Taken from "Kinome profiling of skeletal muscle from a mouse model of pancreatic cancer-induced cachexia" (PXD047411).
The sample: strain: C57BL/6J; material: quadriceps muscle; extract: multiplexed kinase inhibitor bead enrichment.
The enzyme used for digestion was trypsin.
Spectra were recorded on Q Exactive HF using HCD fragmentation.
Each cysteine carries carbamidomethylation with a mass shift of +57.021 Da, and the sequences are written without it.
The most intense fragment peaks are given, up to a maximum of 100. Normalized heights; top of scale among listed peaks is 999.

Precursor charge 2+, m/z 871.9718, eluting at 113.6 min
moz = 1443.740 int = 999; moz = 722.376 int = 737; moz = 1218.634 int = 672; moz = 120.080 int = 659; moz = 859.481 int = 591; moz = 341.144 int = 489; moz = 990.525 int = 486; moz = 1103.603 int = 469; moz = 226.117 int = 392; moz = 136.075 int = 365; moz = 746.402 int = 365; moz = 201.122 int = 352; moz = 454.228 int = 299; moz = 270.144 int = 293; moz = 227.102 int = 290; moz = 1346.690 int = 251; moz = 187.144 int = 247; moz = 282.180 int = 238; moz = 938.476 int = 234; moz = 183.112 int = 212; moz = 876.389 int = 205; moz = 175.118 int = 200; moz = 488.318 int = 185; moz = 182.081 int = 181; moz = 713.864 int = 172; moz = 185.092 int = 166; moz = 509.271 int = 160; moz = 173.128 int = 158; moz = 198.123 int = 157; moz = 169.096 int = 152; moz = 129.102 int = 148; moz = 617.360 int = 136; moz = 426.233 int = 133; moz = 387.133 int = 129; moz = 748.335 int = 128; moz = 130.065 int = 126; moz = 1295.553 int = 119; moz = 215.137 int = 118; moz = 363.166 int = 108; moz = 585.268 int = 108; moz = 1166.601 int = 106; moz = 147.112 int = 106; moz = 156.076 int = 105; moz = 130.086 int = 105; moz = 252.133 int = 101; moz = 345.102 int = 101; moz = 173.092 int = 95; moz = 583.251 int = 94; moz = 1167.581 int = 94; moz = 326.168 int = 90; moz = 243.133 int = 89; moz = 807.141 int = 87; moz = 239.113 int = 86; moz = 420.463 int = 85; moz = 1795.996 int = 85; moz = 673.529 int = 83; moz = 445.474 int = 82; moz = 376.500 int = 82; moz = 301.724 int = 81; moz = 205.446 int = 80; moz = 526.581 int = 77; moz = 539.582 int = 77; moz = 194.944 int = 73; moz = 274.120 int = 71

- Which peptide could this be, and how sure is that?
  LSVPQDLMIEELSLR (prob. 99%)

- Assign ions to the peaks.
  m/z 175.118: y(1)
m/z 488.318: y(4)
m/z 617.360: y(5)
m/z 746.402: y(6)
m/z 859.481: y(7)
m/z 990.525: y(8)
m/z 1103.603: y(9)
m/z 1218.634: y(10)
m/z 1346.690: y(11)
m/z 1443.740: y(12)
m/z 722.376: y(12)^2+
m/z 201.122: b(2)
m/z 713.864: y(12)-NH3^2+
m/z 183.112: b(2)-H2O
m/z 282.180: b(3)-H2O
m/z 173.128: a(2)
m/z 198.123: internal PQ-CO
m/z 215.137: internal IE-CO
m/z 226.117: internal PQ
m/z 243.133: internal IE
m/z 341.144: internal PQD
m/z 454.228: internal PQDL
m/z 585.268: internal PQDLM

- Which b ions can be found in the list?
  b2.

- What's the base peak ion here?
  The signal at m/z 1443.740 is annotated y(12): the last 12 residues (PQDLMIEELSLR), charge 1+.

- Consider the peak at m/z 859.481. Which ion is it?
  The peak at m/z 859.481 is y(7): the last 7 residues (IEELSLR), charge 1+.